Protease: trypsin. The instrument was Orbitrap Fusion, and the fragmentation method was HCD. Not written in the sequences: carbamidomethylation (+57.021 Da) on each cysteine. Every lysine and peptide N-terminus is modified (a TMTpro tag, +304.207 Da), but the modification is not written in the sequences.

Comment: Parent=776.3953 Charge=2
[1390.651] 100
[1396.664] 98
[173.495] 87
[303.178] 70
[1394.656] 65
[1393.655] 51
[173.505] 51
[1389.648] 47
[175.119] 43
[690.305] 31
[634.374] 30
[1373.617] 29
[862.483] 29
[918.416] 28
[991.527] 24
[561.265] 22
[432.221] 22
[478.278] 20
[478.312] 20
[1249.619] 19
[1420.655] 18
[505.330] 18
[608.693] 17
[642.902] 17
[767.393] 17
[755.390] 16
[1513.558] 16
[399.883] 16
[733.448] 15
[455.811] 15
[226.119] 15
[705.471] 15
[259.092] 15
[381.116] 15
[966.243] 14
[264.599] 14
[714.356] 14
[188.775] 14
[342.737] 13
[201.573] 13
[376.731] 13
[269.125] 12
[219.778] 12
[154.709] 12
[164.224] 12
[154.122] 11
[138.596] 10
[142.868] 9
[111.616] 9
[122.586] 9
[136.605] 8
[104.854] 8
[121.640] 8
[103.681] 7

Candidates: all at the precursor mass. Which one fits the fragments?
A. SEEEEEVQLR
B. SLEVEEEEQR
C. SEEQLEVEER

B, SLEVEEEEQR. Tally of matched b and y ions: 1 for A, 12 for B and 1 for C.

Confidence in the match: 99%
Fragment annotation: 303.178 (y2) | 175.119 (y1) | 690.305 (y5) | 634.374 (b3) | 862.483 (b5) | 918.416 (y7) | 991.527 (b6) | 561.265 (y4) | 432.221 (y3) | 1249.619 (b8) | 505.330 (b2) | 767.393 (prec-H2O++) | 733.448 (b4)